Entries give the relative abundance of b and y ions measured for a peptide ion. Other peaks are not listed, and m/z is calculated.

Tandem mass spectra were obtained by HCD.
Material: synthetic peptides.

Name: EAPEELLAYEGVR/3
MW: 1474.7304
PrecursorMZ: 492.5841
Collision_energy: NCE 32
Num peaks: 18
175.119 410 y1
201.087 113 b2
274.187 34 y2
298.140 44 b3
312.161 405 y5^2+
331.209 800 y3
427.182 53 b4
460.251 999 y4
556.225 73 b5
623.315 840 y5
638.333 9 y11^2+
669.309 379 b6
694.352 991 y6
782.393 117 b7
807.436 196 y7
853.430 44 b8
1049.563 69 y9
1178.605 7 y10

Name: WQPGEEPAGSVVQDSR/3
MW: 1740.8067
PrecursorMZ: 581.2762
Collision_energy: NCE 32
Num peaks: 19
175.119 559 y1
262.151 717 y2
302.656 352 y5^2+
315.145 443 b2
377.178 132 y3
412.198 106 b3
505.237 683 y4
572.783 351 y11^2+
598.262 184 b5
604.305 999 y5
637.305 73 y12^2+
703.373 315 y6
714.342 93 y14^2+
727.305 595 b6
790.405 145 y7
847.427 265 y8
918.464 176 y9
1015.517 220 y10
1039.448 54 b10

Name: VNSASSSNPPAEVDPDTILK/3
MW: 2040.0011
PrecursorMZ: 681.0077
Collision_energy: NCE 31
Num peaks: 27
147.113 564 y1
187.144 20 y3^2+
214.119 503 b2
260.197 731 y2
301.151 12 b3
343.708 150 y6^2+
372.188 129 b4
373.281 62 y3
459.220 144 b5
474.329 221 y4
515.277 26 y9^2+
546.252 183 b6
589.356 37 y5
599.322 320 y11^2+
647.848 999 y12^2+
686.408 967 y6
747.327 268 b8
801.435 249 y7
844.380 20 b9
900.504 120 y8
941.432 105 b10
1029.546 152 y9
1100.583 28 y10
1141.512 16 b12
1197.636 105 y11
1294.689 46 y12
1408.732 39 y13

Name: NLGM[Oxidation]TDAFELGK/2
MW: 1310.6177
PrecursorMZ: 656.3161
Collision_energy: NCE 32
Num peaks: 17
147.113 255 y1
204.134 620 y2
228.134 999 b2
285.156 519 b3
317.218 502 y3
390.200 61 y7^2+
432.191 130 b4
446.261 370 y4
533.239 12 b5
593.329 204 y5
599.295 44 y11^2+
664.366 250 y6
779.393 219 y7
866.371 4 b8
880.441 492 y8
1027.476 127 y9
1084.498 924 y10

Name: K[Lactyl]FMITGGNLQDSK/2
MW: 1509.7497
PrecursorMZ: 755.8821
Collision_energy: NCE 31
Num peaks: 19
147.113 133 y1
234.145 203 y2
348.192 999 b2
477.230 151 y4
479.232 861 b3
582.290 42 y11^2+
590.314 104 y5
592.316 27 b4
693.364 39 b5
704.357 137 y6
761.379 119 y7
818.400 430 y8
919.448 854 y9
921.450 102 b8
1034.534 56 b9
1162.593 10 b10
1163.573 429 y11
1277.620 5 b11
1310.641 71 y12

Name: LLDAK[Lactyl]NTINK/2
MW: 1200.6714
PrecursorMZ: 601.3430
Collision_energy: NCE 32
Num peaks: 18
147.113 474 y1
227.175 369 b2
261.156 258 y2
374.240 106 y3
395.227 90 y6^2+
413.239 82 b4
430.745 20 y7^2+
475.287 111 y4
488.259 63 y8^2+
544.801 42 y9^2+
589.330 213 y5
727.398 29 b6
789.446 244 y6
828.446 22 b7
860.484 189 y7
941.530 13 b8
975.511 999 y8
1088.595 123 y9

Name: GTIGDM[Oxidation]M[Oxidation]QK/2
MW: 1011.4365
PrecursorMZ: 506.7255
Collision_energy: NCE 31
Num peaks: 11
147.113 84 y1
159.076 221 b2
275.171 63 y2
329.182 25 b4
371.149 56 y6^2+
422.207 113 y3
427.691 194 y7^2+
569.242 56 y4
684.269 152 y5
741.291 999 y6
854.375 131 y7

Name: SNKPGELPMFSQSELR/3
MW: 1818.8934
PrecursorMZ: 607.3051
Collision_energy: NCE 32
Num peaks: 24
175.119 999 y1
202.082 190 b2
288.203 487 y2
316.672 51 y5^2+
360.188 97 y6^2+
412.219 111 b8^2+
417.246 102 y3
433.722 53 y7^2+
499.242 50 y8^2+
504.278 646 y4
547.769 314 y9^2+
551.273 194 b10^2+
613.294 331 b6
632.336 367 y5
702.335 68 b13^2+
719.368 931 y6
726.378 902 b7
745.869 47 y13^2+
809.917 23 y14^2+
866.437 824 y7
954.471 362 b9
997.477 165 y8
1094.530 282 y9
1101.540 54 b10

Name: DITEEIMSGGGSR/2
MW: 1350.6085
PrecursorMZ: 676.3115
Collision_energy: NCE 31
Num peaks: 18
175.119 511 y1
229.118 533 b2
262.151 30 y2
319.172 29 y3
330.166 226 b3
433.215 440 y5
459.209 86 b4
520.247 778 y6
588.251 233 b5
651.288 999 y7
701.335 23 b6
764.372 588 y8
832.376 19 b7
893.415 555 y9
1022.457 350 y10
1033.451 10 b10
1123.505 319 y11
1177.504 6 b12